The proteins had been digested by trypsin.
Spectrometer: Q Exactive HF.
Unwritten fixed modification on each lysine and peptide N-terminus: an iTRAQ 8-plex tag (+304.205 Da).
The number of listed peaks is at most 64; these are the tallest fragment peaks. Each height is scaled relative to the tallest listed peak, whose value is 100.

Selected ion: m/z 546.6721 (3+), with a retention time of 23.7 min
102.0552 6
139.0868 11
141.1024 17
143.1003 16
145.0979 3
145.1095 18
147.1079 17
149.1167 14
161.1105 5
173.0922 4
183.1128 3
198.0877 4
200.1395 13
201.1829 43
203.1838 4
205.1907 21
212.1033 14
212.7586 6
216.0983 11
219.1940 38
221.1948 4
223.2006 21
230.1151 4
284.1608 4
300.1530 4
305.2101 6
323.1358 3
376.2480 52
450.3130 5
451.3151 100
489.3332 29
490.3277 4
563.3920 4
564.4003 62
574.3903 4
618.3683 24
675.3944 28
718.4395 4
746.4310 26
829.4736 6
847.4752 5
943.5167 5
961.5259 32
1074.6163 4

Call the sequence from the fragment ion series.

The precursor ion (m/z 546.6721, charge 3+) has a neutral mass of 1636.994 Da.

b-ion ladder, read starting at the N-terminus, from a single proton (1.007):
b1 376.2480: +375.2407 = A with the terminal +304.21
b2 489.3332: +113.0852 = L/I
b3 618.3683: +129.0351 = E
b4 675.3944: +57.0261 = G
b5 746.4310: +71.0366 = A
b6 847.4752: +101.0442 = T
b7 961.5259: +114.0507 = N
b8 1074.6163: +113.0904 = L/I
MH+ less water exceeds the last b ion by 545.37, corresponding to a gap that fits K(+304.21) + L/I (order open)

That gives ALEGATNL<gap 545.37>; these steps do not settle the rest. L is written for L/I.

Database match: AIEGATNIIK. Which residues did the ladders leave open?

545.37: IK(+304.21), 545.384 by calculation
Whole peptide: calculated 1636.997 Da, measured 1636.994.

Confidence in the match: very strong, 99%
Identified fragments: [(102.0552, "immonium E"), (145.0979, "int AT-CO"), (173.0922, "int AT"), (198.0877, "int TN-H2O"), (216.0983, "int TN"), (300.1530, "int IEG"), (305.2101, "whole tag"), (376.2480, "b1"), (451.3151, "y1"), (489.3332, "b2"), (564.4003, "y2"), (618.3683, "b3"), (675.3944, "b4"), (718.4395, "a5"), (746.4310, "b5"), (829.4736, "b6-H2O"), (847.4752, "b6"), (943.5167, "b7-H2O"), (961.5259, "b7"), (1074.6163, "b8")]